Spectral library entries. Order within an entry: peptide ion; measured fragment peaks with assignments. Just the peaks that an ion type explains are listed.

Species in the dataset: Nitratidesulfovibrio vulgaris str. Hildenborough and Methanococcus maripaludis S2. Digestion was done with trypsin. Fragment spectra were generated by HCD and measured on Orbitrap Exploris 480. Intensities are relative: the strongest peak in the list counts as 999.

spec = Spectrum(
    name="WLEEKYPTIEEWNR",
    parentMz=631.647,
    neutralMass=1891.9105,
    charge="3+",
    mzs=[136.0760, 159.0920, 175.1194, 272.1766, 475.2405, 604.2855, 733.3301, 846.4123, 947.4582, 1044.5144, 1207.5724],
    intensities=[922, 525, 224, 402, 188, 314, 661, 278, 178, 999, 210],
    ann=["imm. Y", "imm. W", "y1", "a2", "y3", "y4", "y5", "y6", "y7", "y8", "y9"]
)
Match confidence: 0.99

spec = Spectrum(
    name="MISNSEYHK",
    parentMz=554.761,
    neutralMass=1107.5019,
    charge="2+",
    mzs=[104.0535, 129.1027, 130.0869, 136.0761, 147.1135, 217.1380, 663.3149, 864.3885, 977.4811],
    intensities=[190, 627, 230, 212, 445, 929, 181, 999, 155],
    ann=["imm. M", "y1-H2O", "y1-NH3", "imm. Y", "y1", "a2", "y5", "y7", "y8"]
)
Match confidence: 0.99